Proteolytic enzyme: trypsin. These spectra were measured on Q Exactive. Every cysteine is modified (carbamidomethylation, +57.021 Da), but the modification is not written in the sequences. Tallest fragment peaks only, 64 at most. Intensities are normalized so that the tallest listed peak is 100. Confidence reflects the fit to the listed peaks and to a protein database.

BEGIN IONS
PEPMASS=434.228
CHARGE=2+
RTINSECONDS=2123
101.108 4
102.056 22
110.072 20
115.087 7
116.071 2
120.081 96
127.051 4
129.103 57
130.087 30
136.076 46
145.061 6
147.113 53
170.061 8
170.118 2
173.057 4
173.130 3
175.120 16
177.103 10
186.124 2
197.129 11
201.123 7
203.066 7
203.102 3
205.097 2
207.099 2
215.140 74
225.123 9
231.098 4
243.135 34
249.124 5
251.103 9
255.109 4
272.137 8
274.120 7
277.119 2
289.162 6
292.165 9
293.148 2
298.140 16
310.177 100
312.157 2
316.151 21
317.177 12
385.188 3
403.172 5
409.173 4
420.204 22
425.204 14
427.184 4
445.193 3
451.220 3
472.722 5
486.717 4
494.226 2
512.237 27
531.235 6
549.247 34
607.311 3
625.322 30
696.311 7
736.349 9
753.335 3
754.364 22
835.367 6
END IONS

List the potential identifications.
* IELSDYK - high

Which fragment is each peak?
{"101.108": "imm K", "102.056": "imm E", "129.103": "y_1-H2O", "130.087": "y_1-NH3", "136.076": "imm Y", "147.113": "y_1", "173.130": "internal-LS-CO", "201.123": "internal-LS", "203.066": "internal-SD", "215.140": "a_2", "225.123": "b_2-H2O", "243.135": "b_2", "292.165": "y_2-H2O", "293.148": "y_2-NH3", "298.140": "internal-LSD-H2O", "310.177": "y_2", "316.151": "internal-LSD", "425.204": "y_3", "445.193": "internal-ELSD", "494.226": "y_4-H2O", "512.237": "y_4", "607.311": "y_5-H2O", "625.322": "y_5", "736.349": "y_6-H2O", "754.364": "y_6"}

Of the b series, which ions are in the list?
b2.

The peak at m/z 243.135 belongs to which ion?
The m/z 243.135 peak is b_2, meaning the first 2 residues (IE), charge 1+.

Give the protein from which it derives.
Outer membrane lipoprotein-sorting protein (FUT82_07070, A0AAE6ITR9, Treponema phagedenis), residues 202 to 208; it is shared, with other genes numbering 1.